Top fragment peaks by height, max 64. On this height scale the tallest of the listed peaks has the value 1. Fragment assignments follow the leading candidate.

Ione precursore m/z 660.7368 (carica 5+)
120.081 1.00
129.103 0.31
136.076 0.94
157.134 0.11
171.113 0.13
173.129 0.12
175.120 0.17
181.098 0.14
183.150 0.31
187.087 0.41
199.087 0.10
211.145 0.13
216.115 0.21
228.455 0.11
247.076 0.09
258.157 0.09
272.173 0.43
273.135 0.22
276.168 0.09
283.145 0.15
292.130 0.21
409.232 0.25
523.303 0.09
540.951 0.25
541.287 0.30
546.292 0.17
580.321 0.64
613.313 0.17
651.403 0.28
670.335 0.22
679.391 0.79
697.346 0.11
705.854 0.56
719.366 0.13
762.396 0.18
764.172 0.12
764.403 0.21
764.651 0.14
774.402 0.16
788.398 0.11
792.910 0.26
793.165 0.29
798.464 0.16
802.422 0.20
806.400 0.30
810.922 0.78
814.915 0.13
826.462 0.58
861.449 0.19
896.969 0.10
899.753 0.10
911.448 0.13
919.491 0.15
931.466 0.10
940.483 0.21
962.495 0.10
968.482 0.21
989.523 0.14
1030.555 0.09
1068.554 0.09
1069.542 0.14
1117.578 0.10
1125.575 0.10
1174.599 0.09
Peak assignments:
175.12,y(1)
276.17,y(2)
719.37,y(6)
806.40,y(7)
919.49,y(8)
247.08,b(2)
814.92,b(14)++
258.16,y(2)-H2O
788.40,y(7)-H2O
120.08,imm F
Leading candidate: MDTEEARPAKRPVFPPLCGDGLLSGKEETR
Reliability: low, 60%
Alternatives: none
Measured neutral mass: 3298.648 Da

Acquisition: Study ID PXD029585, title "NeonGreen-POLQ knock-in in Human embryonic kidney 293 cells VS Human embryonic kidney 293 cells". Biological source: Homo sapiens. Sample conditions: strain: HEK-293T; material: nuclear extract; extract: mNeonGreen-Trap immunoprecipitation. Digestion: trypsin. Data were collected with HCD fragmentation on Orbitrap Exploris 480.